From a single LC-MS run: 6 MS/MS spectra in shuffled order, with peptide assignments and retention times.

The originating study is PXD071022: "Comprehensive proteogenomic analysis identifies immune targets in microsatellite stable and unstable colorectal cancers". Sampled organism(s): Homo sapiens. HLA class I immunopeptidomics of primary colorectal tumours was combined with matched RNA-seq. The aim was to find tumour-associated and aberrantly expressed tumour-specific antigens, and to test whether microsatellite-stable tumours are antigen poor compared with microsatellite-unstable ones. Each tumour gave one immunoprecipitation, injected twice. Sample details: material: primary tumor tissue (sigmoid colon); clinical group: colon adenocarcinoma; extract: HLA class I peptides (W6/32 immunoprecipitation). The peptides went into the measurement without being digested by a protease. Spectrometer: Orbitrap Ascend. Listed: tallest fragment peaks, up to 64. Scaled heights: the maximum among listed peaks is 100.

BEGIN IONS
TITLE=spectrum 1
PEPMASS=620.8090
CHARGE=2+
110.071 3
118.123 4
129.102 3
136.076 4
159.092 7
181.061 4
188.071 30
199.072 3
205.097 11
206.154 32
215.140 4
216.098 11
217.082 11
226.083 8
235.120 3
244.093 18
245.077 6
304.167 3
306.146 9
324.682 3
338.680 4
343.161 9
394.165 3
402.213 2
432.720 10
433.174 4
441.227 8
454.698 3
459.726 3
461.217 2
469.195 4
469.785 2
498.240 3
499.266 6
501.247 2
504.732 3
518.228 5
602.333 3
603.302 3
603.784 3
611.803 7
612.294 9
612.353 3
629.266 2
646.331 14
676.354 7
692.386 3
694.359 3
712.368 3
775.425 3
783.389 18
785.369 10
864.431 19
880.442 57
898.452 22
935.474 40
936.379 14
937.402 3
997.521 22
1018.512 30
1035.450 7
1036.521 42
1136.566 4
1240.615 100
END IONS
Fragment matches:
205.097  y1
306.146  y2
629.266  y5
785.369  y6
898.452  y7
997.521  y8
499.266  y8^2+
244.093  b2
343.161  b3
612.353  b5
864.431  b7
432.720  b7^2+
935.474  b8
1036.521  b9
880.442  y7-18
226.083  b2-18
459.726  b8-17^2+
1018.512  b9-18
216.098  a2
611.803  prec-18^2+
612.294  prec-17^2+
1240.615  prec
110.071  immonium H
159.092  immonium W
Assignment: NEVIRHDATW
Match confidence: 0.99
Likely also present: DEDPHDRAVW, 2+, precursor 620.27. Ions: b2 245.077, y2 304.167, y5 646.331, y6 783.389, b8 936.379, b9 1035.450
RT: 47.1 min

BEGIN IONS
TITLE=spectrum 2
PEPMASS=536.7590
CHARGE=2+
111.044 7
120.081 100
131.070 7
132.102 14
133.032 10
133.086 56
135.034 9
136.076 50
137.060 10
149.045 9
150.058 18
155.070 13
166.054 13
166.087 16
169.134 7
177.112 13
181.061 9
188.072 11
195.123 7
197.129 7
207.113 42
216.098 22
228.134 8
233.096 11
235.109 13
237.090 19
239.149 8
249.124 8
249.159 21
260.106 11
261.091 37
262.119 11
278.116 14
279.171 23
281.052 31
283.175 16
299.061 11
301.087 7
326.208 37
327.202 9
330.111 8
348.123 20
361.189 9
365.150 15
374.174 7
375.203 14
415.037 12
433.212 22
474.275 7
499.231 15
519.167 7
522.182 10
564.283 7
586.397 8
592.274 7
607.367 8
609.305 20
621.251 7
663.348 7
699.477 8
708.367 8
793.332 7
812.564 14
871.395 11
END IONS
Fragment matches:
150.058  y1
278.116  y2
365.150  y3
235.109  b2
609.305  b5
708.367  b6
260.106  y2-18
261.091  y2-17
348.123  y3-17
592.274  b5-17
207.113  a2
361.189  NFV internal
375.203  LNF internal
474.275  LNFV internal
120.081  immonium F
136.076  immonium Y
Assignment: AYLNFVSQM
Match confidence: 0.99
RT: 104.0 min

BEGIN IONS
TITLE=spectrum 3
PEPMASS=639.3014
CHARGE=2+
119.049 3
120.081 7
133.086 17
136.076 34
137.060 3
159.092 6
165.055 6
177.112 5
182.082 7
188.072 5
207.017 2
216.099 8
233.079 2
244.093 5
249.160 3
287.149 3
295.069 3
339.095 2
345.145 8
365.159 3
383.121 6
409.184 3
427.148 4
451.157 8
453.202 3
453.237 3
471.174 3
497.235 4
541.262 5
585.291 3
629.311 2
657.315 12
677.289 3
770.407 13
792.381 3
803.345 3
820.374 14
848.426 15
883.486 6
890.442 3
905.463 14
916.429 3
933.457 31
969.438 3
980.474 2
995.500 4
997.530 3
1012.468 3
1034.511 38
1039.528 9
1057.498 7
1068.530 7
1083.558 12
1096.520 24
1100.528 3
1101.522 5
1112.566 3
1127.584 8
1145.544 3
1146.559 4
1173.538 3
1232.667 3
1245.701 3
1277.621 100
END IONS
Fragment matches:
182.082  y1
345.145  y2
848.426  y6
1034.511  y7
244.093  b2
657.315  b5
820.374  b6
933.457  b7
1096.520  b8
1145.544  y8-18
803.345  b6-17
916.429  b7-17
216.099  a2
792.381  a6
905.463  a7
1068.530  a8
136.076  immonium Y
159.092  immonium W
Assignment: NEWARYLYY
Match confidence: 0.99
RT: 97.6 min

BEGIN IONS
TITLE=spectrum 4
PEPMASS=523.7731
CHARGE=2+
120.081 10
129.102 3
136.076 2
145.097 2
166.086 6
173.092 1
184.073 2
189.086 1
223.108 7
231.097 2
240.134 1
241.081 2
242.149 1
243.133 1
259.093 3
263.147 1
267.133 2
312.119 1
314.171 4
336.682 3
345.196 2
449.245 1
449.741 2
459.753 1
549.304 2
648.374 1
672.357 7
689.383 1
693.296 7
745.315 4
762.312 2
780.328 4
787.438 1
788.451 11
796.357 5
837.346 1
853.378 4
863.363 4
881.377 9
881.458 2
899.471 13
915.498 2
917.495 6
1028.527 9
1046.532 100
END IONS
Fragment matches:
166.086  y1
223.108  y2
689.383  y6
345.196  y6^2+
788.451  y7
917.495  y8
259.093  b2
881.458  b8
672.357  y6-17
336.682  y6-17^2+
241.081  b2-18
231.097  a2
1046.532  prec
120.081  immonium F
Assignment: EEVPGRRGF
Match confidence: 0.99
Likely also present: SYNRGDSTF, 2+, precursor 523.73. Ions: y2 267.133, b6 693.296, b7 780.328, y7 796.357, b8 881.377
RT: 34.3 min

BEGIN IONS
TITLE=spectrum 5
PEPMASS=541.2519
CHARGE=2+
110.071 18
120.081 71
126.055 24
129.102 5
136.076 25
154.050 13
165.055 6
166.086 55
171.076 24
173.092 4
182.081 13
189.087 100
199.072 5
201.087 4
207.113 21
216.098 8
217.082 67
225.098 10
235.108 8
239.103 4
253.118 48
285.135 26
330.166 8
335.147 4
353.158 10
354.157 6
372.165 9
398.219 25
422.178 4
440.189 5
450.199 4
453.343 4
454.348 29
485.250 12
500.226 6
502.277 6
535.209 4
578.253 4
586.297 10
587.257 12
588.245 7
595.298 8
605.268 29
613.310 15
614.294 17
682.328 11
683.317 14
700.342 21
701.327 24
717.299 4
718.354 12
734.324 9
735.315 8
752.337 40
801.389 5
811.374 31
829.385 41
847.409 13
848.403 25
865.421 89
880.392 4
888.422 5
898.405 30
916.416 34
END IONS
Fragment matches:
166.086  y1
253.118  y2
605.268  y5
752.337  y6
865.421  y7
217.082  b2
330.166  b3
614.294  b5
701.327  b6
829.385  b7
916.416  b8
235.108  y2-18
450.199  y4-18
587.257  y5-18
588.245  y5-17
734.324  y6-18
735.315  y6-17
847.409  y7-18
848.403  y7-17
199.072  b2-18
683.317  b6-18
811.374  b7-18
898.405  b8-18
189.087  a2
586.297  a5
801.389  a7
888.422  a8
216.098  SQ internal
225.098  HS internal
285.135  FH internal
335.147  HSQ-18 internal
353.158  HSQ internal
354.157  FHS-18 internal
372.165  FHS internal
398.219  IFH internal
440.189  HSQS internal
485.250  IFHS internal
500.226  FHSQ internal
110.071  immonium H
120.081  immonium F
Assignment: SEIFHSQSF
Match confidence: 0.99
RT: 64.1 min

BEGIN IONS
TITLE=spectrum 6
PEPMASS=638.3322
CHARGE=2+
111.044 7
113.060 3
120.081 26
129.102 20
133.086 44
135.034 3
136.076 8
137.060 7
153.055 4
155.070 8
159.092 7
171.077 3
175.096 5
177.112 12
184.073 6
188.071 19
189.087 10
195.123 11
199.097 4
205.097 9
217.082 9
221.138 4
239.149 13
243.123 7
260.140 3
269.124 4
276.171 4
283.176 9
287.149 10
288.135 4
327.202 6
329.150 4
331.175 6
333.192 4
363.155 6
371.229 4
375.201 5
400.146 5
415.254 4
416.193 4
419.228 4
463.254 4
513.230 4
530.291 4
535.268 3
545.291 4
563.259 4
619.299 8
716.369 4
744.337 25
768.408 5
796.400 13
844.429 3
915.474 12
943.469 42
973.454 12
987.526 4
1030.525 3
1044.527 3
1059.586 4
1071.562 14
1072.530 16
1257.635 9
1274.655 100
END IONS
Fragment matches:
205.097  y1
333.192  y2
1059.586  y7
530.291  y7^2+
217.082  b2
796.400  b6
943.469  b7
1071.562  b8
189.087  a2
768.408  a6
915.474  a7
120.081  immonium F
136.076  immonium Y
159.092  immonium W
Assignment: SEFRYLFKW
Match confidence: 0.95
RT: 104.5 min